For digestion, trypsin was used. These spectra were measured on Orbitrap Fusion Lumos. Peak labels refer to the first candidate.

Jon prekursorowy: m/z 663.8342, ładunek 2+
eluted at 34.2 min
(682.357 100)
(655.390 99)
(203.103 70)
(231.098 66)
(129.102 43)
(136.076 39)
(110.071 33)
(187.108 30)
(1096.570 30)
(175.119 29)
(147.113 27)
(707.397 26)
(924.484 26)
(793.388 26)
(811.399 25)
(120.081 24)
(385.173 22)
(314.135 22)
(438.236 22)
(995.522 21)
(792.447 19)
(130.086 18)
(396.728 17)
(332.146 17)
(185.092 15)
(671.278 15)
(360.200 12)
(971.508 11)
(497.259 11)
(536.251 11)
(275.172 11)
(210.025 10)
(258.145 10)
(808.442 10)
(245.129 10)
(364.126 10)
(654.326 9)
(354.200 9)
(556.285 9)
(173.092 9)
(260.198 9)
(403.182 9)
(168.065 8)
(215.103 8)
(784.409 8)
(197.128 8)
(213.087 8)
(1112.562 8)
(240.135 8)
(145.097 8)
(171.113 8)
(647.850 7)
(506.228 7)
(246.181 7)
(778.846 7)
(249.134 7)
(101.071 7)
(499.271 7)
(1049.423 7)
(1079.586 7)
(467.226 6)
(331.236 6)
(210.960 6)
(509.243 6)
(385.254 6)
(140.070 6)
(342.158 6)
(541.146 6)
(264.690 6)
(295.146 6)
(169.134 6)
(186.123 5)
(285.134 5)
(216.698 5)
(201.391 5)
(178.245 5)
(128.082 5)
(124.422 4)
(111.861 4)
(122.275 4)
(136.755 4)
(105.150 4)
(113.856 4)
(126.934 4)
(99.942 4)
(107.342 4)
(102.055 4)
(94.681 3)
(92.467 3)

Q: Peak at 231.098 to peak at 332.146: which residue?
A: Difference 101.048, in line with threonine (T) (residue mass 101.048).

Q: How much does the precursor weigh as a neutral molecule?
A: 1325.654 Da; that is (m/z − 1.00728) times 2.

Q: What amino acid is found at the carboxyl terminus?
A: That is lysine (K).

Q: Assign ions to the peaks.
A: 147.11 y1+ +K; 275.17 y2+ +Q; 438.24 y3+ +Y; 682.36 y5+ +PF; 811.40 y6+ +E; 924.48 y7+ +I; 995.52 y8+ +A; 1096.57 y9+ +T; 231.10 b2+ +TE; 332.15 b3+ +T; 403.18 b4+ +A; 129.10 y1-H2O+; 130.09 y1-NH3+; 258.15 y2-NH3+; 793.39 y6-H2O+; 213.09 b2-H2O+; 314.14 b3-H2O+; 385.17 b4-H2O+; 203.10 a2+; 145.10 int. TA-CO; 173.09 int. TA; 245.13 int. PF; 536.25 int. PFYQ; 101.07 immonium Q; 102.06 immonium E; 120.08 immonium F; 136.08 immonium Y

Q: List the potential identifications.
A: TETAIEPFYQK (confident, 99%)

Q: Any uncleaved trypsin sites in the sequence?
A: Missed sites: 0.

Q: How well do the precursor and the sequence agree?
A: Theoretical m/z = 663.8324, thus error = +2.6 ppm.

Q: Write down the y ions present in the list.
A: y1, y2, y3, y5, y6, y7, y8 and y9.

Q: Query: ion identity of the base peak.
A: The m/z 682.357 peak is y5+, meaning the last 5 residues (PFYQK), charge 1+.